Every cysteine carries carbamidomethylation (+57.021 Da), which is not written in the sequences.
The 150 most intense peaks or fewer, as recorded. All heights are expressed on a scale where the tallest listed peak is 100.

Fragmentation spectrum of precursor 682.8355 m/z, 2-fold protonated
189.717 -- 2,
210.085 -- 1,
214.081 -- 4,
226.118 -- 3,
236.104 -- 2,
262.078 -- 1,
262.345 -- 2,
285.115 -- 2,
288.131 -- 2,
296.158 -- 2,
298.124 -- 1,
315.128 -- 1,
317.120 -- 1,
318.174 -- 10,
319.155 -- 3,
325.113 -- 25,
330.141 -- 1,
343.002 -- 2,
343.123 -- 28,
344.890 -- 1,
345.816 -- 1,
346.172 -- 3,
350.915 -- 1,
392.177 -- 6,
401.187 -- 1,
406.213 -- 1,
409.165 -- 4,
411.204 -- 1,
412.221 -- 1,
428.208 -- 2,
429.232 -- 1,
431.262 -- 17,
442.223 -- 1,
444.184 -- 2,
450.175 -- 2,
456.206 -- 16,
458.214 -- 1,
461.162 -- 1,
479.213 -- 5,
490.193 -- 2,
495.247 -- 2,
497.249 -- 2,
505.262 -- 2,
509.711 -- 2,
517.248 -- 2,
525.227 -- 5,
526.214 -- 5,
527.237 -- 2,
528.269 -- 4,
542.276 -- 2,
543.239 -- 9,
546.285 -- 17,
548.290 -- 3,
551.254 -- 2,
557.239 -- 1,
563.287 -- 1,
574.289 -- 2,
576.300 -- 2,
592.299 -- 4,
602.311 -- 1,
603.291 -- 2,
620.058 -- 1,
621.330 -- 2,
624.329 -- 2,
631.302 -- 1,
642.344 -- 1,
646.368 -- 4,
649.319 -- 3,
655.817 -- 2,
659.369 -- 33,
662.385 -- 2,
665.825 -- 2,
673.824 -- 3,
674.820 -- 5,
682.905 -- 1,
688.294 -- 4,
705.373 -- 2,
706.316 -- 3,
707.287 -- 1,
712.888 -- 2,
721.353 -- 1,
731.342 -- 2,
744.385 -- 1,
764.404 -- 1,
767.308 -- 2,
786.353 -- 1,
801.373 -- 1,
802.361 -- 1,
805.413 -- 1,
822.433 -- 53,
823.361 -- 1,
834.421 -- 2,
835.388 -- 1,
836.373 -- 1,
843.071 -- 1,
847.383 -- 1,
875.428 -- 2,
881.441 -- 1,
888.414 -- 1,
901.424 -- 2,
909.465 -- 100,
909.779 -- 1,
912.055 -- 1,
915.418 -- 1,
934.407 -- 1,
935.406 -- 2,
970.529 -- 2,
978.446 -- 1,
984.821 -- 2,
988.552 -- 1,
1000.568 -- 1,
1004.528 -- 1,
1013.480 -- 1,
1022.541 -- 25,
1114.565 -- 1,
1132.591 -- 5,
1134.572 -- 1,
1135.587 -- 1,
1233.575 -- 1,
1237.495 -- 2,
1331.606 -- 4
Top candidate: MAPWGYIDGVQK
ID confidence: 60%
Also possible: anything else (prob. 40%)
Neutral mass: 1363.656 Da
Fragment assignments:
431.262  y(4)
546.285  y(5) +D
659.369  y(6) +I
822.433  y(7) +Y
543.239  b(5)
706.316  b(6) +Y
934.407  b(8) +ID
528.269  y(5)-H2O
642.344  y(6)-NH3
805.413  y(7)-NH3
525.227  b(5)-H2O
688.294  b(6)-H2O
801.373  b(7)-H2O
673.824  precursor-H2O²⁺

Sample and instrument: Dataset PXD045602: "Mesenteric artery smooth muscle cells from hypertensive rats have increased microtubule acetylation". The specimen is from Rattus norvegicus. Experimental condition: material: mesenteric artery; extract: anti-acetylated tubulin immunoprecipitation, trypsin and Glu-C digest. Protease for the digest: trypsin. Instrument of acquisition: timsTOF Pro. Fragments with a clear isotope pattern were recalculated as singly charged ions.